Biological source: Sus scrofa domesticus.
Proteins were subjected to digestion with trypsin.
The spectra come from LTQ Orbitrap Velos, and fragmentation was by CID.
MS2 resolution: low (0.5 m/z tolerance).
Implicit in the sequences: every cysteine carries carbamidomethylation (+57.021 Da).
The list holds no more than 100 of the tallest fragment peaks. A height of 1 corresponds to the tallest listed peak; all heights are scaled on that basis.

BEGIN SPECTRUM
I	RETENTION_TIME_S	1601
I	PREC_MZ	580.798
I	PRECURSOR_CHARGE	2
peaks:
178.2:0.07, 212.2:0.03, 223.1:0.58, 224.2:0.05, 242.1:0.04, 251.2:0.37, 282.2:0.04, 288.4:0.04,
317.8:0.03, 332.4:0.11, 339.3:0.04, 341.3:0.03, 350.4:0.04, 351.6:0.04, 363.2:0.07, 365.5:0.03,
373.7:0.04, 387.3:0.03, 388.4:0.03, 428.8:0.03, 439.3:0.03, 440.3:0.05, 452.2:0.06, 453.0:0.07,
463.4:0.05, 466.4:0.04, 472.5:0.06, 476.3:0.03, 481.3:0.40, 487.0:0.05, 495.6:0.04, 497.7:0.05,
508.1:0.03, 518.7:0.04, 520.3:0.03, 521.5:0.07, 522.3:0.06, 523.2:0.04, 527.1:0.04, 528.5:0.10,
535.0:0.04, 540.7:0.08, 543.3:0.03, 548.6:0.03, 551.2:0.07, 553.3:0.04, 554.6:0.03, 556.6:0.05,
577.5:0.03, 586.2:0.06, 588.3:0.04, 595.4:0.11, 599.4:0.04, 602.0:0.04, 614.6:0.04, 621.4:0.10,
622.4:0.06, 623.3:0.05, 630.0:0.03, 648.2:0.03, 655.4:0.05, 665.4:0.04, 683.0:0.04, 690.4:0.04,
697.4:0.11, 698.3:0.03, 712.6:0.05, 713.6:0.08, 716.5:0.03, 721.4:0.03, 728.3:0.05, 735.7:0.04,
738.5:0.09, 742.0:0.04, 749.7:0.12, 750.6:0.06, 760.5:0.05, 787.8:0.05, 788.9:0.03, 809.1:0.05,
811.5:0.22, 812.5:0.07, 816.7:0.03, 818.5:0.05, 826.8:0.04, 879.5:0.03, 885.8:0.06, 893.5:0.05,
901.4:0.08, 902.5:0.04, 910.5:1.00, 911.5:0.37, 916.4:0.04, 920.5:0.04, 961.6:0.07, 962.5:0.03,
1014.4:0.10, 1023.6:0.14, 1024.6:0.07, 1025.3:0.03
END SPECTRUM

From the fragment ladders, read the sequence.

Precursor: m/z 580.798; charge: 2+; neutral mass: 1159.581 Da.

Reading from the C-terminal end, the y series starts at water plus a proton (19.018):
y? 697.4: +678.4 = an open gap
y? 811.5: +114.1 = N
y? 910.5: +99.0 = V
y? 1023.6: +113.1 = L/I
MH+ - last y ion: 137.0 = H

Here is the b series, read from the N-terminus and starting from a proton (1.007):
b2 251.2: +250.2 = a mass that would fit H + L/I, or S + Y
b3 350.4: +99.2 = V
b? 738.5: +388.1 = an open gap
b? 901.4: +162.9 = Y
b? 1014.4: +113.0 = L/I
The whole peptide (MH+ - H2O) lies 128.2 above the last b ion, matching K/Q

Given the precursor mass, the b ion at 738.5 and the y ion at 697.4 break bonds that are 274.3 apart: a mass that would fit C(+57.02) + N, or H + H

What the steps support is HLVN<gap 274.3>YL(K/Q); they leave the rest open. I and L are not distinguished.

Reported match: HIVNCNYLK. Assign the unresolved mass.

274.3: C(+57.02)N, 274.074 by calculation
The whole peptide comes to 1159.581 Da, against 1159.581 measured.

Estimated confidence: 0.99
Explained peaks: 223.1: a2, 251.2: b2, 332.4: b3-H2O, 350.4: b3, 697.4: y5, 698.3: y5 iso1, 721.4: b6-NH3, 738.5: b6, 811.5: y6, 812.5: y6 iso1, 901.4: b7, 902.5: b7 iso1, 910.5: y7, 911.5: y7 iso1, 1014.4: b8, 1023.6: y8, 1024.6: y8 iso1